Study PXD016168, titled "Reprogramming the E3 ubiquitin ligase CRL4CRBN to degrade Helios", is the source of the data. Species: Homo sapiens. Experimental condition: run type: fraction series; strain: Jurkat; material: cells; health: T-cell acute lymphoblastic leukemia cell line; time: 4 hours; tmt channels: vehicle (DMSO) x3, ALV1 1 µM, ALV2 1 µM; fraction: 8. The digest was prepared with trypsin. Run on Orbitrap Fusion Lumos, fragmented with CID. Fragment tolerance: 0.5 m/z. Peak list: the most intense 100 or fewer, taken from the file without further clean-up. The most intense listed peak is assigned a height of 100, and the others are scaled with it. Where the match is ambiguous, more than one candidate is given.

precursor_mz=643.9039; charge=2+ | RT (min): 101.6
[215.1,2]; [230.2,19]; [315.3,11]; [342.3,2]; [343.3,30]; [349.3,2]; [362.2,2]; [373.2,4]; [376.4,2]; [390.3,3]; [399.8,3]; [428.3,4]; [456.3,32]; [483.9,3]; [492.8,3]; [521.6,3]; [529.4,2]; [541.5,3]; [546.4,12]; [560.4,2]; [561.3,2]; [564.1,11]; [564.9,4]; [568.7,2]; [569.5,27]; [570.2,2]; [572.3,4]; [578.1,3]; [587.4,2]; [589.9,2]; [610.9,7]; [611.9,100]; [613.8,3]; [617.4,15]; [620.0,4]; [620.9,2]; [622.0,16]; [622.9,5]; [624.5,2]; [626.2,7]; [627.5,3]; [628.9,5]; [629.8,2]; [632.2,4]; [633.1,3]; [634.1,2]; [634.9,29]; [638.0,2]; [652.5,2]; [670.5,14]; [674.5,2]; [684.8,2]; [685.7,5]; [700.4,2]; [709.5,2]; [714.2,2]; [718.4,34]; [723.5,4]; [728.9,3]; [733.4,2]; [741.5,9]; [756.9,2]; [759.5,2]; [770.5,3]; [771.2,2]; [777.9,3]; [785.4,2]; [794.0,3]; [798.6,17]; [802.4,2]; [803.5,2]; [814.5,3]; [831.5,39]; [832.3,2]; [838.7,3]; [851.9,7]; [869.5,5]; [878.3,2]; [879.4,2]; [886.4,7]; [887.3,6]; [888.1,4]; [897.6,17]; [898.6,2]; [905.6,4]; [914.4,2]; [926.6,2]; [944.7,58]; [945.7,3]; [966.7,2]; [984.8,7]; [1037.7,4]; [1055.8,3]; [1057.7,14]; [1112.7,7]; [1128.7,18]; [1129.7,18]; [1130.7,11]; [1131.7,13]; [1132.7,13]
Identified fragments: 390.3 -> y4; 546.4 -> y6; 617.4 -> y7; 718.4 -> y8; 831.5 -> y9; 944.7 -> y10; 343.3 -> b1; 456.3 -> b2; 569.5 -> b3; 670.5 -> b4; 741.5 -> b5; 798.6 -> b6; 897.6 -> b7; 984.8 -> b8; 1055.8 -> b9; 1112.7 -> b10; 373.2 -> y4-NH3; 700.4 -> y8-H2O; 814.5 -> y9-NH3; 652.5 -> b4-H2O; 723.5 -> b5-H2O; 966.7 -> b8-H2O; 1037.7 -> b9-H2O; 315.3 -> a1; 428.3 -> a2; 541.5 -> a3; 634.9 -> precursor-H2O++; 832.3 -> y9 isotope; 898.6 -> b7 isotope; 945.7 -> y10 isotope
Top candidate: (tmt)-LLLTAGVSAGR
Confidence: confident, 99%
Error: +0.9 ppm | Explained intensity: 49% | Backbone bonds with an ion: 10 of 10 | Protein: Chitinase-3-like protein 2 (CHI3L2, Q15782) | Location: 178-188 | Taxon: Homo sapiens | Precursor neutral mass: 1285.793 Da | Residues whose order the peaks leave open: none